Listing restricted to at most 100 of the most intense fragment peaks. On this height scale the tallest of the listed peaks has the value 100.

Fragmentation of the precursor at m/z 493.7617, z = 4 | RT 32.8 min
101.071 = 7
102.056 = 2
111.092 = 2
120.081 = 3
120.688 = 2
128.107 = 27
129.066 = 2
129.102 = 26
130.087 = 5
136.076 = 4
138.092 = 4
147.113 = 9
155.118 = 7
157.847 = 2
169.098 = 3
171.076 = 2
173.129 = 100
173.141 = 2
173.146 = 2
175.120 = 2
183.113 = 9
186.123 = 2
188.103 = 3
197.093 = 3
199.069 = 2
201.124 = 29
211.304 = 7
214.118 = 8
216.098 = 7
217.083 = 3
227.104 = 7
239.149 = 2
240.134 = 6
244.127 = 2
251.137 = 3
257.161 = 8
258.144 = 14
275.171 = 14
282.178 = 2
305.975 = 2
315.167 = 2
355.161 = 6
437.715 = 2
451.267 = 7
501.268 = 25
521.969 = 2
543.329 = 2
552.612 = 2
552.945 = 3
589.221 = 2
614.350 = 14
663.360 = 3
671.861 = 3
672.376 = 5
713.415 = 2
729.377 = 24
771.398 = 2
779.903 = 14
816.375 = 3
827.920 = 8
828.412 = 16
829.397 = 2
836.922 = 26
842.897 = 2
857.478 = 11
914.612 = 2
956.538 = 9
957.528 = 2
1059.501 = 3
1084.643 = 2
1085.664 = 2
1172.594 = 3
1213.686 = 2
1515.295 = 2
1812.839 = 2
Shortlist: {"VTVNTDEEKVKDLPEQK": "99%"}
Modified residues: none | Formula: C84H142N22O32 | Theoretical neutral mass: 1971.0161 Da | Backbone bonds with an ion: 13 of 16 | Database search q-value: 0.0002 | Source protein: Membrane protein (CD630_10850, Q18AT7) | Species: Clostridioides difficile | Observed mass: 1971.018 Da | Order taken from the database: V1-T2, T5-D6, P14-E15
Peak assignments:
* 173.129 = a2
* 201.124 = b2
* 129.102 = y1-18
* 836.922 = y14(2+)
* 501.268 = y4
* 729.377 = y6
* 828.412 = y14-17(2+)
* 614.350 = y5
* 275.171 = y2
* 779.903 = y13(2+)
* 258.144 = y2-17
* 857.478 = y7
* 147.113 = y1
* 183.113 = b2-18
* 956.538 = y8
* 257.161 = y2-18
* 214.118 = internal VN
* 827.920 = y14-18(2+)
* 101.071 = Imm-Q
* 227.104 = internal PE
* 216.098 = internal NT
* 355.161 = internal PEQ
* 130.087 = y1-17
* 138.092 = y2(2+)
* 663.360 = y11-17(2+)
* 217.083 = internal TD
* 671.861 = y11(2+)
* 188.103 = internal NT-28
* 251.137 = y4(2+)
* 282.178 = b3-18
* 1213.686 = y10
* 771.398 = y13-17(2+)
* 1084.643 = y9
* 315.167 = internal TVN
* 186.123 = internal VN-28
* 102.056 = Imm-E

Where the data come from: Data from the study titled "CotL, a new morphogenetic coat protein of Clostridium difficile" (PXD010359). Taxonomy: Clostridioides difficile 630. Proteolysis: trypsin. Acquired on Q Exactive HF with HCD.